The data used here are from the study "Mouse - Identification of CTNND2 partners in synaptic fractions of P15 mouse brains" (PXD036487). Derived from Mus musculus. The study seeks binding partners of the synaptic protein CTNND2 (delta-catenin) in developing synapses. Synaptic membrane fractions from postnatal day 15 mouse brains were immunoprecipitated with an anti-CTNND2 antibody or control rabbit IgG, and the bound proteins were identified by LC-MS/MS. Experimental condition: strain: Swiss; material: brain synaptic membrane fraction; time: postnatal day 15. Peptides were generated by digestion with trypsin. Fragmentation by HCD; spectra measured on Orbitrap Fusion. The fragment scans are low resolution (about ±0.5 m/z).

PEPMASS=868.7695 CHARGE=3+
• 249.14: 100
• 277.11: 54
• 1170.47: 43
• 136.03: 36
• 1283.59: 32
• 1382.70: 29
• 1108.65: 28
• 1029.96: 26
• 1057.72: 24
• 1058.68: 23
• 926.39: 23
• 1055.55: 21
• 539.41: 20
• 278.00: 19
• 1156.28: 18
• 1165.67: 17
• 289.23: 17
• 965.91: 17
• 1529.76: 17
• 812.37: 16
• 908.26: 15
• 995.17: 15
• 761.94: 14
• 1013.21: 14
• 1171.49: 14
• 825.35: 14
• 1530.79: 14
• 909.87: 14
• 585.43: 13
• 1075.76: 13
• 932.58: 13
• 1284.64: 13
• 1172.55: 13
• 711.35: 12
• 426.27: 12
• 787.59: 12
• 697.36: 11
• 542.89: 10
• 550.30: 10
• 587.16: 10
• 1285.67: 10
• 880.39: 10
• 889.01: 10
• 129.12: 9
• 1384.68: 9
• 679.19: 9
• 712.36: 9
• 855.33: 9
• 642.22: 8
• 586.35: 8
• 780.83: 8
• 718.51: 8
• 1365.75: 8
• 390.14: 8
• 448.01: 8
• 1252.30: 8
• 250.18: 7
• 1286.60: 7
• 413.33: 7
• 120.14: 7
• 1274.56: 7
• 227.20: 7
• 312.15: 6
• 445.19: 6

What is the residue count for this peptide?
The peptide is 25 residues long.

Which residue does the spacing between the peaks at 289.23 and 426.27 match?
The residue matching the gap of 137.04 is histidine (H), residue mass 137.06.

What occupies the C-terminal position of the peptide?
That is lysine (K).

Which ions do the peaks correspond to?
m/z 249.14: a2
m/z 277.11: b2
m/z 1170.47: y11
m/z 136.03: immonium Y
m/z 1283.59: y12
m/z 1382.70: y13
m/z 1057.72: y21 2+
m/z 926.39: y9
m/z 1055.55: y10
m/z 539.41: y5
m/z 289.23: y3
m/z 1529.76: y14
m/z 812.37: y8
m/z 1171.49: y11 iso1
m/z 1530.79: y14 iso1
m/z 1284.64: y12 iso1
m/z 711.35: y7
m/z 426.27: y4
m/z 129.12: y1-H2O
m/z 1365.75: y13-NH3
m/z 390.14: b3
m/z 120.14: immonium F

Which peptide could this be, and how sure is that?
YILTGDGAGNLFVIDENTGDIHAAK, firm, 99%

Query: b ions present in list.
b2 and b3.

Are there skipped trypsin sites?
Zero.

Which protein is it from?
Cadherin-9 (Cdh9, P70407), residues 89 to 113.